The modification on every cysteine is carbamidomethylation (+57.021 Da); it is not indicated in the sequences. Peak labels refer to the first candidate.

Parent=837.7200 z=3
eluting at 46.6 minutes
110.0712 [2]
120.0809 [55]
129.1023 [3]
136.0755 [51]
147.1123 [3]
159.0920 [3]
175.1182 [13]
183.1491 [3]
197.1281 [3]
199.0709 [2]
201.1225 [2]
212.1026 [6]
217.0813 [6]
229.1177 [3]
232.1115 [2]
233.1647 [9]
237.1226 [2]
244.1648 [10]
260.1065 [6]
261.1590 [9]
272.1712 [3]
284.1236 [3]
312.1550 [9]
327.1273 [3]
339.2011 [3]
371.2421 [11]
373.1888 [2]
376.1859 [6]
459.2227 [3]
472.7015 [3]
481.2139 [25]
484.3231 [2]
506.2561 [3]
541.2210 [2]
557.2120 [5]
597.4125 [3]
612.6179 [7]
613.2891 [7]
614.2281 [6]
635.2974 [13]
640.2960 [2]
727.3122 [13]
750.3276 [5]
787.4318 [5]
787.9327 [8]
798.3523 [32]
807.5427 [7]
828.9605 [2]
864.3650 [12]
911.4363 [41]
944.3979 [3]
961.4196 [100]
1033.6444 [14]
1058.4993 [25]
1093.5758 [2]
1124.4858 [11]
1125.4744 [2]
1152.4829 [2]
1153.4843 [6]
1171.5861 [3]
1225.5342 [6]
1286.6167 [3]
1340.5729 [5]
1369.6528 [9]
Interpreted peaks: y1 (175.1182); y4 (506.2561); y5 (635.2974); y6 (750.3276); y7 (864.3650); y8 (961.4196); y8(2+) (481.2139); y9 (1124.4858); y10 (1225.5342); y11 (1340.5729); b4 (557.2120); b5 (614.2281); b6 (727.3122); b7 (798.3523); b8 (911.4363); b9 (1058.4993); b10 (1171.5861); b11 (1286.6167); y8-NH3 (944.3979); y8-NH3(2+) (472.7015); b12-H2O (1369.6528); internal-DT-H2O (199.0709); internal-LD-CO (201.1225); internal-PN (212.1026); internal-DT (217.0813); internal-LD (229.1177); internal-IF-CO (233.1647); internal-IF (261.1590); internal-PND (327.1273); internal-FLD (376.1859); Imm-H (110.0712); Imm-F (120.0809); Imm-Y (136.0755)
ID: [+43.0058]-DNFHGLAIFLDTYPNDETTER - firm, 99%
Calculated monoisotopic mass: 2510.1350 Da | Error: +1.3 ppm | Bonds covered: 15 of 20 | From protein: Vesicular integral-membrane protein VIP36 (LMAN2, Q12907) | Location: 152-172 | Precursor neutral mass: 2510.138 Da

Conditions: Sample source (organism): Homo sapiens. Recorded for this sample: material: urine; clinical group: healthy; extract: protein fraction (ultrafiltration retentate, digested); fraction: fraction 3-5; method: LC-MS/MS, Q Exactive. Fragmentation used: HCD.